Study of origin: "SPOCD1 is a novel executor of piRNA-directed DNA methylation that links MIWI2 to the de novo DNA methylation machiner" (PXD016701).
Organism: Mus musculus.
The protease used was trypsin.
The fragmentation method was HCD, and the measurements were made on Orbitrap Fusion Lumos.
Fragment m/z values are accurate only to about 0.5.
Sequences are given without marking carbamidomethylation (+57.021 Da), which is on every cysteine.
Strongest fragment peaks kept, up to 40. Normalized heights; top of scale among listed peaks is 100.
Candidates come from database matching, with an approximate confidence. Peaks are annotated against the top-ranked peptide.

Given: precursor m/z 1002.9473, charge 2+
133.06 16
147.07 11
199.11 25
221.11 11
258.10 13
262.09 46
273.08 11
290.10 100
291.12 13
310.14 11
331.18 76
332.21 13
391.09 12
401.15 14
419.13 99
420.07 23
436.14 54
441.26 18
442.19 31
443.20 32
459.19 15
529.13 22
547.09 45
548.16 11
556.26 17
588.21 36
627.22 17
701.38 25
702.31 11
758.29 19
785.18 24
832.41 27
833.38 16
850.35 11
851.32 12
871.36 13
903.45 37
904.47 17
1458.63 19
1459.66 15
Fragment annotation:
- y1+, 147.07
- y3+, 331.18
- y4+, 459.19
- y5+, 588.21
- y6+, 701.38
- y7+, 832.41
- y8+, 903.45
- y13+, 1458.63
- b2+, 290.10
- b3+, 419.13
- b4+, 547.09
- y4-H2O+, 441.26
- y4-NH3+, 442.19
- y8-H2O++, 443.20
- b2-NH3+, 273.08
- b3-H2O+, 401.15
- b4-H2O+, 529.13
- b5-NH3+, 627.22
- a1+, 133.06
- a2+, 262.09
- a3+, 391.09
- b3+ isotope, 420.07
- b4+ isotope, 548.16
- y6+ isotope, 702.31
- y7+ isotope, 833.38
- y8+ isotope, 904.47
- y13+ isotope, 1459.66
Putative IDs:
#1 CEEQPTEDIAMIEQPSK: 0.99
Elemental formula: C82H133N21O33S2
Theoretical neutral mass: 2003.8816 Da
Error: -0.8 ppm
Intensity explained: 77%
Bond coverage: 10 of 16
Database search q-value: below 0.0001
Precursor neutral mass: 2003.880 Da
Stretches of unproven order: C1-E2, P5-I9, P15-S16